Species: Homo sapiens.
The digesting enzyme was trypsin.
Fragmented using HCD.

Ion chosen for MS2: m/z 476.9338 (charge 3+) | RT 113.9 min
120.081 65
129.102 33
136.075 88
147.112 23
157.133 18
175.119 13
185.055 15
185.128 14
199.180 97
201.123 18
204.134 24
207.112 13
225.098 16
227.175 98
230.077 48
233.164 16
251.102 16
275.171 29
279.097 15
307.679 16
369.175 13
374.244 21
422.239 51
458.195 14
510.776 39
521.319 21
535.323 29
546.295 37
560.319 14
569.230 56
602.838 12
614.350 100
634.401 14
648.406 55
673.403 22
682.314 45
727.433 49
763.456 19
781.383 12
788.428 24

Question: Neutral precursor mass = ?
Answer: 1427.780 Da, the result of (m/z minus 1.00728) times 3.

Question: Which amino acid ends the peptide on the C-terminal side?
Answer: K (lysine).

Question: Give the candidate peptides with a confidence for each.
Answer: SHTDQLVLIFAGK
Posterior probability: 0.99

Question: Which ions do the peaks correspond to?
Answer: 147.112 is y1 +K, 204.134 is y2 +G, 275.171 is y3 +A, 422.239 is y4 +F, 535.323 is y5 +I, 648.406 is y6 +L, 374.244 is y7++ +V, 225.098 is b2 +SH, 569.230 is b5 +TDQ, 682.314 is b6 +L, 781.383 is b7 +V, 129.102 is y1-H2O, 120.081 is imm. F

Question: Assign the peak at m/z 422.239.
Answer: The signal at m/z 422.239 corresponds to y4, namely the last 4 residues (FAGK), charge 1+.

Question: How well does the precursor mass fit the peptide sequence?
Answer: Taking 476.9330 as the calculated m/z, the error equals +1.6 ppm.